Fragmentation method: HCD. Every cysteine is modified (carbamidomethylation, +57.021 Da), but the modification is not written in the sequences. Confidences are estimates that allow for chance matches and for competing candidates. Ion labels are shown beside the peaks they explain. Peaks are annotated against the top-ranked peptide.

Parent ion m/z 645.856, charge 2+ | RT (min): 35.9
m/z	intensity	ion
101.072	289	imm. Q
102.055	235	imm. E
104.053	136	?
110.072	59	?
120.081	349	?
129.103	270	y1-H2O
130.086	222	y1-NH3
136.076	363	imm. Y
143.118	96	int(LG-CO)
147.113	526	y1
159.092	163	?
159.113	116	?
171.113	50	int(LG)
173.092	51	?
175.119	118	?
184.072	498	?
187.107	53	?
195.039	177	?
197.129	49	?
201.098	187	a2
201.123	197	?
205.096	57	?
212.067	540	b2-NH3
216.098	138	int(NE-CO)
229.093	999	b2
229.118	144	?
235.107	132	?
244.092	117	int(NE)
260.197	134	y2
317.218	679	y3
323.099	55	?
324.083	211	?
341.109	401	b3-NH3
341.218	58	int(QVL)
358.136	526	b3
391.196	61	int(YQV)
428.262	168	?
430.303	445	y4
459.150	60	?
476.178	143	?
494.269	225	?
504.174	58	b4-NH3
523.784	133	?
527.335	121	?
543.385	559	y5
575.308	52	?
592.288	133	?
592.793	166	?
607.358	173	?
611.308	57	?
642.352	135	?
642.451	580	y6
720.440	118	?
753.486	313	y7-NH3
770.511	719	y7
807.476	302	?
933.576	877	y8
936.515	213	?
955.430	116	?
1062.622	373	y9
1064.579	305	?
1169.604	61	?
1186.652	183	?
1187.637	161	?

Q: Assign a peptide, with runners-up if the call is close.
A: NNEYQVLLGIK, 99%

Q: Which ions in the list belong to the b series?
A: b2 and b3.